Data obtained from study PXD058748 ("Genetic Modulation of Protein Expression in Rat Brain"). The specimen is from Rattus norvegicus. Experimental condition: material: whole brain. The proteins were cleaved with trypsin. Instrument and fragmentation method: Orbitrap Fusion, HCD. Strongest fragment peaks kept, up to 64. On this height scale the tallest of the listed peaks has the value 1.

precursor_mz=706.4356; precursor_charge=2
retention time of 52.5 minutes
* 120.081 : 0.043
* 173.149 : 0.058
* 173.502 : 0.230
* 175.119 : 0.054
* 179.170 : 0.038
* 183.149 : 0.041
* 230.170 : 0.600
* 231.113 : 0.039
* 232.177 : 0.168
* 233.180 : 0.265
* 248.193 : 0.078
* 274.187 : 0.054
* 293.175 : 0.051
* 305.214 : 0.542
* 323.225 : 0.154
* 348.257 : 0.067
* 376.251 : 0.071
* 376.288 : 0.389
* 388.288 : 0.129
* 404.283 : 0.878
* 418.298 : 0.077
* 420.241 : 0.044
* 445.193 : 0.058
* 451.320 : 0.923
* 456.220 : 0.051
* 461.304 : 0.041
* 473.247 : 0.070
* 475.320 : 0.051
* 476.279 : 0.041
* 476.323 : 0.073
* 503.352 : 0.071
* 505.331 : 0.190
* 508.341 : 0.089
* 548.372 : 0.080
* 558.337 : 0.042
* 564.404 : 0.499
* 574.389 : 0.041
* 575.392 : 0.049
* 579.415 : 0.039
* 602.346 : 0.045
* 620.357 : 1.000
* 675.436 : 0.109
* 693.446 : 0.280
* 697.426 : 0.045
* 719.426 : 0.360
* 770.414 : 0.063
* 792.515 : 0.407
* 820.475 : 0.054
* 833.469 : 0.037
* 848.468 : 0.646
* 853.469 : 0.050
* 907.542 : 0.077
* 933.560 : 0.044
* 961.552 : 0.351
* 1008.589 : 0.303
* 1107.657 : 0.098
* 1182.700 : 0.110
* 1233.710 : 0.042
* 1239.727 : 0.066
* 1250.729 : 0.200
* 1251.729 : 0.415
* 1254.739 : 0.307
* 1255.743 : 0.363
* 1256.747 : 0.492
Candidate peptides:
#1 (tmtpro)-VTDVELK(tmtpro) - firm
Modifications: a TMTpro tag on the N-terminus and a TMTpro tag on K7; Bonds covered: 6 of 6; Protein match: ubiquitinyl hydrolase 1 (Usp32, A0ABK0LXJ2); Position in protein: 91-97; Protein's organism: Rattus norvegicus
Labelled peaks:
451.320 → y1
564.404 → y2
693.446 → y3
792.515 → y4
907.542 → y5
1008.589 → y6
404.283 → b1
505.331 → b2
620.357 → b3
719.426 → b4
848.468 → b5
961.552 → b6
675.436 → y3-H2O
602.346 → b3-H2O
376.288 → a1
820.475 → a5
933.560 → a6
697.426 → precursor-H2O²⁺
445.193 → int. TDVE
305.214 → tag ion